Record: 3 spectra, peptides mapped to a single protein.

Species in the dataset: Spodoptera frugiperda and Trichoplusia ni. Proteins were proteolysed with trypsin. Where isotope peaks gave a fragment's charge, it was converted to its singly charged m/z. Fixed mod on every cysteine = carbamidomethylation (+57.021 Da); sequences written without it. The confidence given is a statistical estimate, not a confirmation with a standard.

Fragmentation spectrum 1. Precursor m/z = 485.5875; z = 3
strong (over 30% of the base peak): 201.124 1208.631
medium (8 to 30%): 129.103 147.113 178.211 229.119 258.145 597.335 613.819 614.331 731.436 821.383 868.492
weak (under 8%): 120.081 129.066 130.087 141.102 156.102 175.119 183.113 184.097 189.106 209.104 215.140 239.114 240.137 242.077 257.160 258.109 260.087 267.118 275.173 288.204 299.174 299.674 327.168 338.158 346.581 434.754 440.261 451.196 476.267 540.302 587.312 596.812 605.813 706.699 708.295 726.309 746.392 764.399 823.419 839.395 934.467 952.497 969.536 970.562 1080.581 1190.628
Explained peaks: y1+ at 147.113 | y2+ at 275.173 | y6+ at 731.436 | y7+ at 868.492 | y7++ at 434.754 | y8+ at 969.536 | y10++ at 613.819 | b2+ at 229.119 | y1-H2O+ at 129.103 | y1-NH3+ at 130.087 | y2-H2O+ at 257.160 | y2-NH3+ at 258.145 | y8-NH3+ at 952.497 | y8-H2O++ at 476.267 | y9-NH3+ at 1080.581 | y9-H2O++ at 540.302 | y10-H2O+ at 1208.631 | a2+ at 201.124 | internal TH at 239.114 | internal EQ at 258.109
Suggested sequence: DLEQTHTELLQK [0.99]

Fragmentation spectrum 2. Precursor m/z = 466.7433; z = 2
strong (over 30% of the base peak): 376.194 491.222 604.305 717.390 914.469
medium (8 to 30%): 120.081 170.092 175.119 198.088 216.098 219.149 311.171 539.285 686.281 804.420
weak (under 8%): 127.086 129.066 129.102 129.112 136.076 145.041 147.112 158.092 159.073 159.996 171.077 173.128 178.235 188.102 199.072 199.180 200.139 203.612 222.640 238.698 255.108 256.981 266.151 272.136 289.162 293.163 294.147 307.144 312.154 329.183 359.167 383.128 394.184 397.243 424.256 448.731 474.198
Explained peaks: y1+ at 175.119 | y2+ at 289.162 | y3+ at 376.194 | y4+ at 491.222 | y5+ at 604.305 | y6+ at 717.390 | y7+ at 804.420 | b2+ at 216.098 | b3+ at 329.183 | y1-NH3+ at 158.092 | y2-NH3+ at 272.136 | y3-NH3+ at 359.167 | y4-NH3+ at 474.198 | y5-NH3++ at 294.147 | b2-H2O+ at 198.088 | b2-NH3+ at 199.072 | b3-H2O+ at 311.171 | b3-NH3+ at 312.154 | b4-H2O+ at 424.256 | b5-H2O+ at 539.285 | a2+ at 188.102
Suggested sequence: QSLIDSNR [0.99]

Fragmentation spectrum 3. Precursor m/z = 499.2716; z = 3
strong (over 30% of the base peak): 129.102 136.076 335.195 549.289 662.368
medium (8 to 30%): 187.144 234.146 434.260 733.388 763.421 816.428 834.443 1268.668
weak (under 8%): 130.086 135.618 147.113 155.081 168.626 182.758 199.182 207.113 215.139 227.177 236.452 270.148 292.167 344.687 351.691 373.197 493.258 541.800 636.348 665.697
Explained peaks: y1+ at 147.113 | y2+ at 234.146 | y3+ at 335.195 | y4+ at 434.260 | y5+ at 549.289 | y6+ at 662.368 | y7+ at 763.421 | b2+ at 292.167 | b6+ at 733.388 | b7+ at 834.443 | y1-H2O+ at 129.102 | y1-NH3+ at 130.086 | b7-H2O+ at 816.428 | internal TI-CO at 187.144 | internal TI at 215.139 | imm. Y at 136.076
Suggested sequence: YKLEQATIDVTSK [0.99]

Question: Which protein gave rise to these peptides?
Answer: Centromere-associated protein E-like isoform X1 (LOC113507252, A0A7E5X0I2, Trichoplusia ni).